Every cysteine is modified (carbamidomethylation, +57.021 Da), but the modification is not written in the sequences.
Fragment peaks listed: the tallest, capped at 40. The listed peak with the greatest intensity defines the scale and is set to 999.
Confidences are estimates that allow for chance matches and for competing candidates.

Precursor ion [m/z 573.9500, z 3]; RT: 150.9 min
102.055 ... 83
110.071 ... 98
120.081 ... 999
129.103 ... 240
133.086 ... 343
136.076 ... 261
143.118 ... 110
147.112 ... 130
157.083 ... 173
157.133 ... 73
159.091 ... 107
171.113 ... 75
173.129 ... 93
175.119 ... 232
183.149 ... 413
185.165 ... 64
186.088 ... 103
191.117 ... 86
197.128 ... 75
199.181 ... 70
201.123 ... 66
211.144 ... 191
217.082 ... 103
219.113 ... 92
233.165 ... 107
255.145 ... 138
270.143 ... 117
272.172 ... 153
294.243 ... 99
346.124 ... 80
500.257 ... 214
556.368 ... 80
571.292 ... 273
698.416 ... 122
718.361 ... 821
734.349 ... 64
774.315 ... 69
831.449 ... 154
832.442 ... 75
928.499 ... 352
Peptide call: AN(+0.98)SEEFIPIFANNPR
Estimated confidence: fairly confident
Modified residues: deamidation on N2; Formula: C77H114N20O25; Calculated mass: 1718.8264 Da; Bond coverage: 7 of 14; Protein match: Vacuolar protein sorting-associated protein 11 homolog (VPS11, Q9H270); Residues whose order the peaks leave open: A1-I7
Peak annotations: 102.055: imm(E), 120.081: imm(F), 175.119: y1, 183.149: internal IP-CO, 186.088: internal AN, 191.117: internal FA-CO, 211.144: internal IP, 217.082: internal SE, 219.113: internal FA, 255.145: y2-NH3, 272.172: y2, 346.124: internal SEE, 500.257: y4, 571.292: y5, 718.361: y6, 831.449: y7, 928.499: y8

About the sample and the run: In terms of species, the sample is from Homo sapiens. Recorded for this sample: material: peripheral blood mononuclear cells; treatment: inflammatory stimulation; extract: nuclear proteins; method: Q Exactive LC-MS/MS. Protein digestion was performed with trypsin. Peptide fragmentation: HCD.